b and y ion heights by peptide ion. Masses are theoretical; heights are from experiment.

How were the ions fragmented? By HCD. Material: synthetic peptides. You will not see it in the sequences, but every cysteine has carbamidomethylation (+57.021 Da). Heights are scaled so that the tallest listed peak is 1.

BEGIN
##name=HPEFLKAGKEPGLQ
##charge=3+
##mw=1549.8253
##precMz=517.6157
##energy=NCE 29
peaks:
147.076: 1.00 y1
235.119: 0.36 b2
260.160: 0.09 y2
364.162: 0.05 b3
376.708: 0.02 b6(2+)
400.219: 0.04 y8(2+)
412.227: 0.12 b7(2+)
414.235: 0.43 y4
440.737: 0.01 b8(2+)
464.267: 0.07 y9(2+)
504.785: 0.04 b9(2+)
511.230: 0.15 b4
520.809: 0.02 y10(2+)
543.277: 0.03 y5
569.306: 0.11 b10(2+)
594.343: 0.07 y11(2+)
617.833: 0.02 b11(2+)
624.314: 0.33 b5
646.343: 0.12 b12(2+)
658.864: 0.06 y12(2+)
671.372: 0.04 y6
702.885: 0.56 b13(2+)
707.390: 0.66 y13(2+)
728.394: 0.22 y7
752.409: 0.05 b6
799.431: 0.36 y8
823.446: 0.01 b7
927.526: 0.06 y9
1008.562: 0.01 b9
1137.605: 0.01 b10
1187.678: 0.01 y11
END

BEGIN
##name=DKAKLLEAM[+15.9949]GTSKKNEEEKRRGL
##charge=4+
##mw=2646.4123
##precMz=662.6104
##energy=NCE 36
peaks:
244.129: 0.29 b2
315.166: 0.33 b3
379.735: 0.21 y6(2+)
435.258: 0.12 b8(2+)
443.261: 0.12 b4
444.257: 0.25 y7(2+)
508.776: 0.04 b9(2+)
525.625: 0.12 y13(3+)
544.632: 0.21 y14(3+)
556.345: 0.12 b5
565.799: 0.12 y9(2+)
587.645: 0.08 b16(3+)
593.644: 0.12 y15(3+)
617.323: 0.42 y16(3+)
629.847: 0.58 y10(2+)
660.337: 0.29 y17(3+)
669.429: 0.08 b6
693.894: 0.25 y11(2+)
698.032: 0.54 y18(3+)
735.727: 0.62 y19(3+)
737.410: 0.42 y12(2+)
778.425: 0.46 y20(3+)
787.934: 0.21 y13(2+)
798.472: 0.12 b7
802.104: 0.71 y21(3+)
816.443: 1.00 y14(2+)
889.963: 0.25 y15(2+)
925.481: 0.33 y16(2+)
990.002: 0.29 y17(2+)
1046.544: 0.08 y18(2+)
1103.086: 0.08 y19(2+)
END

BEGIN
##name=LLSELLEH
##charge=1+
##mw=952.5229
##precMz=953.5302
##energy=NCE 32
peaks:
156.077: 0.89 y1
227.175: 0.36 b2
285.119: 0.52 y2
314.207: 0.14 b3
398.203: 0.57 y3
443.250: 1.00 b4
511.287: 0.31 y4
556.334: 0.56 b5
640.330: 0.11 y5
669.418: 0.15 b6
727.362: 0.31 y6
798.461: 0.09 b7
840.446: 0.06 y7
END

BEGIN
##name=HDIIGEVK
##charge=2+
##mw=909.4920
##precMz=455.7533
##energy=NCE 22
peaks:
147.113: 0.33 y1
246.181: 1.00 y2
253.093: 0.56 b2
366.177: 0.22 b3
479.261: 0.11 b4
545.329: 0.22 y5
658.413: 0.44 y6
665.325: 0.89 b6
764.394: 0.33 b7
773.440: 0.56 y7
END

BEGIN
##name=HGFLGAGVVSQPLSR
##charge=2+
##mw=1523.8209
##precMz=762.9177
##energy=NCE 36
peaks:
175.119: 0.18 y1
195.088: 1.00 b2
262.151: 0.04 y2
342.156: 0.70 b3
455.240: 0.27 b4
472.288: 0.23 y4
507.291: 0.22 y10(2+)
512.262: 0.05 b5
583.299: 0.07 b6
640.320: 0.06 b7
687.378: 0.21 y6
739.389: 0.05 b8
786.447: 0.22 y7
885.515: 0.06 y8
942.537: 0.40 y9
1013.574: 0.28 y10
1070.595: 0.96 y11
1183.679: 0.61 y12
1330.748: 0.36 y13
1387.769: 0.43 y14
END

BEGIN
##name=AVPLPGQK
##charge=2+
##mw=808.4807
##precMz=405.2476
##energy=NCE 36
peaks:
147.113: 0.04 y1
171.113: 0.07 b2
215.126: 0.03 y4(2+)
275.171: 0.07 y2
320.195: 0.01 y6(2+)
332.193: 0.15 y3
429.246: 1.00 y4
542.330: 0.08 y5
639.382: 0.07 y6
END

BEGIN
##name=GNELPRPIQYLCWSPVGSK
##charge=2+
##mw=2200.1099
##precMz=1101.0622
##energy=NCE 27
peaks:
147.113: 0.05 y1
234.145: 0.08 y2
291.166: 0.42 y3
301.114: 0.12 b3
487.287: 1.00 y5
574.320: 0.42 y6
667.352: 0.14 b6
760.399: 0.15 y7
857.922: 0.06 b14(2+)
877.489: 0.09 b8
894.467: 0.16 y15(2+)
920.429: 0.20 y8
951.009: 0.36 y16(2+)
955.983: 0.08 b16(2+)
1028.010: 0.07 b18(2+)
1168.611: 0.10 b10
1281.695: 0.19 b11
1324.635: 0.05 y11
1441.726: 0.19 b12
1627.805: 0.20 b13
1714.837: 0.41 b14
1787.926: 0.08 y15
1910.958: 0.12 b16
END

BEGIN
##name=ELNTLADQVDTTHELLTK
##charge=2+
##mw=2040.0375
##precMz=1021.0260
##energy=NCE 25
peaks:
147.113: 0.06 y1
248.160: 0.19 y2
357.177: 0.13 b3
361.245: 0.19 y3
458.225: 0.26 b4
474.329: 0.13 y4
571.309: 0.26 b5
603.371: 0.03 y5
642.346: 0.13 b6
735.875: 0.06 y13(2+)
740.430: 0.06 y6
757.373: 0.03 b7
792.417: 0.13 y14(2+)
841.478: 0.13 y7
842.941: 0.23 y15(2+)
885.431: 0.10 b8
899.963: 0.42 y16(2+)
942.525: 0.26 y8
947.973: 0.03 b17(2+)
956.505: 0.06 y17(2+)
984.500: 0.10 b9
1057.552: 0.55 y9
1156.621: 0.32 y10
1284.679: 0.29 y11
1399.706: 0.65 y12
1470.743: 1.00 y13
1583.828: 0.19 y14
1680.807: 0.06 b15
1793.892: 0.13 b16
END

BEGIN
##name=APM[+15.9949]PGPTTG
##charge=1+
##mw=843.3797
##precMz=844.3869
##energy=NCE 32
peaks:
169.097: 0.02 b2
316.133: 0.03 b3
375.187: 0.15 y4
413.185: 0.02 b4
432.209: 0.06 y5
470.207: 0.09 b5
529.262: 1.00 y6
676.297: 0.04 y7
769.355: 0.02 b8
773.350: 0.04 y8
END

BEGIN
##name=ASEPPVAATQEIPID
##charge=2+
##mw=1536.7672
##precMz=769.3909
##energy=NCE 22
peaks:
247.129: 0.02 y2
288.119: 0.01 b3
344.182: 1.00 y3
457.266: 0.05 y4
581.293: 0.08 b6
586.308: 0.01 y5
652.330: 0.09 b7
714.367: 0.02 y6
723.367: 0.11 b8
815.415: 0.05 y7
824.415: 0.04 b9
886.452: 0.02 y8
952.473: 0.02 b10
957.489: 0.03 y9
1081.516: 0.10 b11
1194.600: 0.50 b12
1250.663: 0.04 y12
END

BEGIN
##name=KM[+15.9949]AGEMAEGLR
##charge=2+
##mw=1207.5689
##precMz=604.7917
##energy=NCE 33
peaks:
175.119: 0.15 y1
276.138: 0.11 b2
345.224: 0.19 y3
347.175: 0.03 b3
474.267: 0.06 y4
533.239: 0.02 b5
540.744: 0.05 y10(2+)
545.304: 0.14 y5
676.345: 0.22 y6
735.316: 0.01 b7
805.387: 0.09 y7
862.409: 0.39 y8
864.359: 0.02 b8
921.380: 0.01 b9
933.446: 1.00 y9
1080.481: 0.28 y10
END

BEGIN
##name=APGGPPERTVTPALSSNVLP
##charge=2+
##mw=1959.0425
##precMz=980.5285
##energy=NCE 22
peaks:
229.155: 0.02 y2
816.921: 0.11 b17(2+)
866.455: 0.59 b18(2+)
897.504: 0.03 y9
922.997: 1.00 b19(2+)
962.505: 0.02 b10
1063.553: 0.05 b11
1344.727: 0.02 b14
END

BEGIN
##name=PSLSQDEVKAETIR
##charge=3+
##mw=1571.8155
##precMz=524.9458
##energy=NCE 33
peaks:
175.119: 0.15 y1
185.092: 0.23 b2
288.203: 0.01 y2
298.176: 0.04 b3
359.216: 0.12 y6(2+)
385.208: 0.02 b4
389.251: 0.12 y3
408.751: 0.09 y7(2+)
473.272: 0.02 y8(2+)
518.293: 0.18 y4
589.330: 0.64 y5
594.815: 0.12 y10(2+)
628.294: 0.11 b6
638.331: 0.75 y11(2+)
694.873: 0.50 y12(2+)
717.425: 0.46 y6
738.389: 1.00 y13(2+)
757.336: 0.08 b7
816.494: 0.16 y7
856.405: 0.04 b8
945.536: 0.13 y8
1060.563: 0.18 y9
1188.622: 0.02 y10
1275.654: 0.07 y11
END